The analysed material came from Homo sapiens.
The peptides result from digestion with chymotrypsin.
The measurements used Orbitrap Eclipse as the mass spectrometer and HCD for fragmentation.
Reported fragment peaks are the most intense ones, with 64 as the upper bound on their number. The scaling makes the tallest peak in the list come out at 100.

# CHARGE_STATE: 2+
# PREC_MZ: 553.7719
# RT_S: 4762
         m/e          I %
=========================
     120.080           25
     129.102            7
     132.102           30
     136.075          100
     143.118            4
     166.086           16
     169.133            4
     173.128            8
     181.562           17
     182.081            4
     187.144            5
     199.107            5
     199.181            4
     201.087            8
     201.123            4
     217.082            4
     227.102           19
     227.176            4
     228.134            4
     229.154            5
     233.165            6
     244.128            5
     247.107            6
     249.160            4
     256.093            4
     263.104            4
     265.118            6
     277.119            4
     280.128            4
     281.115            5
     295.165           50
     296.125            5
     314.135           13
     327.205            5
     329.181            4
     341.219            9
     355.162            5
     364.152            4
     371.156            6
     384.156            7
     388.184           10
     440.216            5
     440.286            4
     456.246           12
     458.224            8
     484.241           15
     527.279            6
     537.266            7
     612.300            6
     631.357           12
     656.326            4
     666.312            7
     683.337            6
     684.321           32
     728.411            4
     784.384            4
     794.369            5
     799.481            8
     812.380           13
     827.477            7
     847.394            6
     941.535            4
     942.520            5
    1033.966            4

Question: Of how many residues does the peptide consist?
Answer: The peptide has 11 residues.

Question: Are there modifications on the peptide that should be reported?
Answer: No modifications to list.

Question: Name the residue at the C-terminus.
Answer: That is leucine or isoleucine (L/I).

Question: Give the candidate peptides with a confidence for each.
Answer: GAPESGLAEYL (0.99)

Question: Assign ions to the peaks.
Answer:
132.102	y1
136.075	immonium Y
295.165	y2
296.125	int. PES-H2O
314.135	int. PES
329.181	int. SGLA
355.162	b4
364.152	int. AEY
371.156	int. PESG
484.241	int. PESGL
612.300	b7
683.337	b8
784.384	a9
794.369	b9-H2O
812.380	b9